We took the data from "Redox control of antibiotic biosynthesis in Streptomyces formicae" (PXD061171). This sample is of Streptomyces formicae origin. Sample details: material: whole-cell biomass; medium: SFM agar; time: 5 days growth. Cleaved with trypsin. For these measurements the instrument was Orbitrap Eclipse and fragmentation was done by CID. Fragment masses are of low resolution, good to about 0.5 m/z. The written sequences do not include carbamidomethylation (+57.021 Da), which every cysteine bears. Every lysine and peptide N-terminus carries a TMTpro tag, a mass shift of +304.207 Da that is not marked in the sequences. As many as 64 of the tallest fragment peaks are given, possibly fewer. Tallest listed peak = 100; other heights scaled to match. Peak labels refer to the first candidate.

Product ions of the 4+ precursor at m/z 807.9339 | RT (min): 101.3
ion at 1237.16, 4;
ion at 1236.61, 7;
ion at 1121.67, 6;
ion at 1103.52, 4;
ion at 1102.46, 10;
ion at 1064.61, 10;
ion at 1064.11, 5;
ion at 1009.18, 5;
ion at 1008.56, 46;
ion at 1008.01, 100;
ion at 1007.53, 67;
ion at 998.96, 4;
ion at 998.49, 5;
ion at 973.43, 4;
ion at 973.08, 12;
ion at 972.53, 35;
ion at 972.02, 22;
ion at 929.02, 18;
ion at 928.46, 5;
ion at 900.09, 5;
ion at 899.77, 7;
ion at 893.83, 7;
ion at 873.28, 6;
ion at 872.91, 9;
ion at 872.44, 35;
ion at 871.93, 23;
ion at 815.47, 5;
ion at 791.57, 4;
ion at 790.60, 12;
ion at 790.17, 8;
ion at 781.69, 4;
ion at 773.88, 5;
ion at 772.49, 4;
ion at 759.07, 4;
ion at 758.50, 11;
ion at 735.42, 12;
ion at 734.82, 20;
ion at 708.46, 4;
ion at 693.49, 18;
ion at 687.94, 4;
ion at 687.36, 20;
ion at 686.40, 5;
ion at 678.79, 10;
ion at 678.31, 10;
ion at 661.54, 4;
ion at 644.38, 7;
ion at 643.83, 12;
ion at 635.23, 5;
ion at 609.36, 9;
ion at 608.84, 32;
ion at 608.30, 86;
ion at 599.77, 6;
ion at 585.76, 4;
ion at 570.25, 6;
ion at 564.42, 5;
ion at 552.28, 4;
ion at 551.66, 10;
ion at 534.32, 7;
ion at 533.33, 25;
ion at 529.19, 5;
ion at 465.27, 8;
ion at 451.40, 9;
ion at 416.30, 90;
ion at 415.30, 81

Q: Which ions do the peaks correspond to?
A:
- 872.44: y7
- 465.27: y8++ +G
- 708.46: y12++
- 815.47: y14++ +DV
- 871.93: y15++ +I
- 929.02: y16++ +L
- 972.53: y17++ +S
- 1008.01: y18++ +A
- 1064.11: y19++ +I
- 533.33: b2 +NN
- 687.36: b4 +PG
- 1102.46: b8
- 608.30: b9++ +I
- 643.83: b10++ +A
- 551.66: y10++ or b8++
- 534.32: b2 13C
- 1103.52: b8 13C

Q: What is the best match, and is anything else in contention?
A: NNPGADDNIASLIDVWQATGRPVVFVR
Certainty: near certain

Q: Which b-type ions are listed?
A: b2, b4, b8, b9 and b10.

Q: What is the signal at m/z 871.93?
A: At m/z 871.93 the ion is y15++, which denotes the last 15 residues (IDVWQATGRPVVFVR), charge 2+.

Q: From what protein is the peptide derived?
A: Isochorismatase (KY5_4524c, A0A291QD41), residues 28 to 54.

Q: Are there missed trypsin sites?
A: No, none.